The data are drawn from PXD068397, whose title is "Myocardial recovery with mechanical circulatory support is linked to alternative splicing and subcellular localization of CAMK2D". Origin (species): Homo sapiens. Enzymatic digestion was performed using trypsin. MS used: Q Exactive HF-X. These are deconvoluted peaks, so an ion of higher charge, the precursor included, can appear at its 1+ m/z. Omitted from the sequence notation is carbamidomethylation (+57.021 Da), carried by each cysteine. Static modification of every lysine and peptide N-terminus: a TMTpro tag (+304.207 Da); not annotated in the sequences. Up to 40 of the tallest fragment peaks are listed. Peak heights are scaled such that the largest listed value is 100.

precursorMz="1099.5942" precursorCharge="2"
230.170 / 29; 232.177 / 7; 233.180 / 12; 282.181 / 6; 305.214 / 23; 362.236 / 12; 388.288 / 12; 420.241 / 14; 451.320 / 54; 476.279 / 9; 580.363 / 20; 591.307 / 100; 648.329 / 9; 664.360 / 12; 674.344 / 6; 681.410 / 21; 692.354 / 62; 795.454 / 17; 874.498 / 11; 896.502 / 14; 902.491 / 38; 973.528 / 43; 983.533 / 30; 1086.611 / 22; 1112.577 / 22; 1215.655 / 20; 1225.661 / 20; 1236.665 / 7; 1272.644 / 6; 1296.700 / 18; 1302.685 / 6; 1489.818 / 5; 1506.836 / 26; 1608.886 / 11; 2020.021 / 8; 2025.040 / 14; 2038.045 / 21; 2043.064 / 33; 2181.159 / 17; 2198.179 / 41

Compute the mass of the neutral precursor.
Taking the proton mass 1.00728 off the m/z and then multiplying by 2 gives 2197.174 Da.

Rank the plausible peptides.
GNDTPLALESTNTEK (very high)

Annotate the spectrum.
PLA internal 282.18
cleaved tag 305.21
b1 362.24
y1 451.32
b2 476.28
y2 580.36
b3 591.31
a4 664.36
b4-H2O 674.34
y3 681.41
b4 692.35
y4 795.45
a6 874.50
y5 896.50
b6 902.49
b7 973.53
y6 983.53
b8 1086.61
y7 1112.58
b9 1215.66
y8 1225.66
y9 1296.70
b10 1302.69
y11-NH3 1489.82
y11 1506.84
precursor 2198.18

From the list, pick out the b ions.
b1, b2, b3, b4, b6, b7, b8, b9 and b10.

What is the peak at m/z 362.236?
The peak at m/z 362.236 is b1: the first residue (G), charge 1+.